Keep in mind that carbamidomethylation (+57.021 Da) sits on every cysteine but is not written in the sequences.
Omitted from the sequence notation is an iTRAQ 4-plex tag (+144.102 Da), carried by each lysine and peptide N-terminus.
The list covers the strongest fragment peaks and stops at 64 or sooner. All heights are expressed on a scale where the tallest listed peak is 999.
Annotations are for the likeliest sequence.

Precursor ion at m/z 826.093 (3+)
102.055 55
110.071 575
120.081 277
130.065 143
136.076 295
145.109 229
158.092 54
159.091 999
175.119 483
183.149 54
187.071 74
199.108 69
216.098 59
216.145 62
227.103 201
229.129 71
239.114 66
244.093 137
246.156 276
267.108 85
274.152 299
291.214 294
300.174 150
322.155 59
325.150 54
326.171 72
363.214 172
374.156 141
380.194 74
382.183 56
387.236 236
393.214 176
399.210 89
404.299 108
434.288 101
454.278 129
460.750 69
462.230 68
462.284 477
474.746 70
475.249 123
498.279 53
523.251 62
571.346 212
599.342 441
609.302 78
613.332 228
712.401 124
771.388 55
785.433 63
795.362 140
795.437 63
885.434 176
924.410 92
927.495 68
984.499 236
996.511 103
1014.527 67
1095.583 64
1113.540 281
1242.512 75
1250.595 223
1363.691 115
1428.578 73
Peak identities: 175.12 y1 +R | 399.21 y3 +SH | 498.28 y4 +V | 771.39 y6 +SW | 885.43 y7 +N | 984.50 y8 +V | 1113.54 y9 +E | 1250.60 y10 +H | 1363.69 y11 +L | 274.15 b1 +E | 387.24 b2 +L | 613.33 b4 +PE | 712.40 b5 +V | 927.50 b7 +TN | 1014.53 b8 +S | 158.09 y1-NH3 | 382.18 y3-NH3 | 795.44 b6-H2O | 996.51 b8-H2O | 1095.58 b9-H2O | 246.16 a1 | 199.11 int(PE-CO) | 216.10 int(TN) | 227.10 int(PE) | 239.11 int(HE-CO) | 267.11 int(HE) | 326.17 int(PEV) | 380.19 int(LHE) | 102.06 imm E | 110.07 imm H | 159.09 imm W | 145.11 whole tag
Sequence: ELPEVTNSVLHEVNSWVSHR [very strong, 99%]
PTMs: only the fixed ones
Monoisotopic mass: 2475.2628 Da
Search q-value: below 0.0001
Protein: Monoglyceride lipase (Mgll, O35678)
Protein positions: 274-293
Species: Mus musculus
Neutral mass: 2475.257 Da

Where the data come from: The sample derives from Mus musculus. Sample details: material: sperm; itraq mix: Cmtm4 knockout and wild type. Peptides were generated by digestion with trypsin. The spectra were recorded on Q Exactive.